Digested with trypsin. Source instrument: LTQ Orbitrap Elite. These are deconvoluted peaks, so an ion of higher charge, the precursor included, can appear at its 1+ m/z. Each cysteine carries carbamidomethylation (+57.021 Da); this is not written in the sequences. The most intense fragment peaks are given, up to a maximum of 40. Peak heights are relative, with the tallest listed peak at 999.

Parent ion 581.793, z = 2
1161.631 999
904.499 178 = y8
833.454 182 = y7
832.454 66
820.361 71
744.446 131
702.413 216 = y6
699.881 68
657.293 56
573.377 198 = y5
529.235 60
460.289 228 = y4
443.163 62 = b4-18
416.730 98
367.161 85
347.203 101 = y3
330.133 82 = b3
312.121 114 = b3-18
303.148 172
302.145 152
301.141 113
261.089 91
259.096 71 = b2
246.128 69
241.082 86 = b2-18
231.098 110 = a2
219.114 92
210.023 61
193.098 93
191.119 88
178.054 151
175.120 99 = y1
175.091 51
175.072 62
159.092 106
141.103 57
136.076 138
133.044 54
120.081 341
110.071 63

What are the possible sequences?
{"EEAMEILTAR": "confident"}

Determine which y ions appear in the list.
y1, y3, y4, y5, y6, y7 and y8.

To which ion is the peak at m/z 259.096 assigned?
m/z 259.096 is assigned as b2, that is, the first 2 residues (EE), charge 1+.

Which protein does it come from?
SPATS2-like protein (SPATS2L, Q9NUQ6), residues 280 to 289.